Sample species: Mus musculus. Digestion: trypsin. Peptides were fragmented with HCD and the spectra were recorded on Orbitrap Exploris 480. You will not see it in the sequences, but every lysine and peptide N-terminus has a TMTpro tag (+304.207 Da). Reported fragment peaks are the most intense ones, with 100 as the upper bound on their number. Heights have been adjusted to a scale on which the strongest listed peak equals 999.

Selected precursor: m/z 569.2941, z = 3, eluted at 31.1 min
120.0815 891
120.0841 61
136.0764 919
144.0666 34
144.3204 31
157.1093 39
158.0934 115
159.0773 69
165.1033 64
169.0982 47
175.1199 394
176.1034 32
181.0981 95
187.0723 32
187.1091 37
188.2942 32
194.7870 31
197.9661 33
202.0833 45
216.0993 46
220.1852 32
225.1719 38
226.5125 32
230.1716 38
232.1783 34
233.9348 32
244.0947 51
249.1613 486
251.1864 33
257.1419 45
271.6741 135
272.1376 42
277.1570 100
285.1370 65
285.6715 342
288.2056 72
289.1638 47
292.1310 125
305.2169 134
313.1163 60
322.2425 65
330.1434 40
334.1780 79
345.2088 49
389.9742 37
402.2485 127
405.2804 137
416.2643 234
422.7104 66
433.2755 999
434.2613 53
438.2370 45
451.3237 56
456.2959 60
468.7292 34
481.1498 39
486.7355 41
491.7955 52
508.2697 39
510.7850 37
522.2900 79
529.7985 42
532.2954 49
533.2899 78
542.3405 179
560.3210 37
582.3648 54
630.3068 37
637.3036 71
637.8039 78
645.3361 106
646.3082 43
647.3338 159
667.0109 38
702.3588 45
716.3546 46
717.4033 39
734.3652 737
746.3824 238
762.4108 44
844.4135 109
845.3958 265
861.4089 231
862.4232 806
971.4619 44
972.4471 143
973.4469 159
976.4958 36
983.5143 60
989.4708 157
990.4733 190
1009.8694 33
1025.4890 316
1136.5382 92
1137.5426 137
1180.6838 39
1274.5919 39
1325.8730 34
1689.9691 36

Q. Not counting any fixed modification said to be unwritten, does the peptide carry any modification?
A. No reportable modification.

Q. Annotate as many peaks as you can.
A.
175.1199: y1 +R
288.2056: y2 +L
416.2643: y3 +Q
645.3361: y5 +ND
746.3824: y6 +T
861.4089: y7 +D
989.4708: y8 +Q
1136.5382: y9 +F
637.3036: y10++ +H
433.2755: b1 +Q
285.6715: b2++ +H
717.4033: b3 +F
157.1093: y1-H2O
158.0934: y1-NH3
257.1419: y4-H2O++
971.4619: y8-H2O
972.4471: y8-NH3
277.1570: b2-NH3++
405.2804: a1
542.3405: a2
120.0815: imm F
305.2169: intact tag
637.8039: y10++ iso1
973.4469: y8-NH3 iso1
990.4733: y8 iso1

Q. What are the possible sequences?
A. QHFQDTNDQLR, 99%

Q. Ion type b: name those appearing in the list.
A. b1, b2 and b3.

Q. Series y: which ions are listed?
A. y1, y2, y3, y5, y6, y7, y8, y9 and y10.

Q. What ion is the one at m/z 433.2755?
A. You are looking at b1 at m/z 433.2755, which corresponds to the first residue (Q), charge 1+.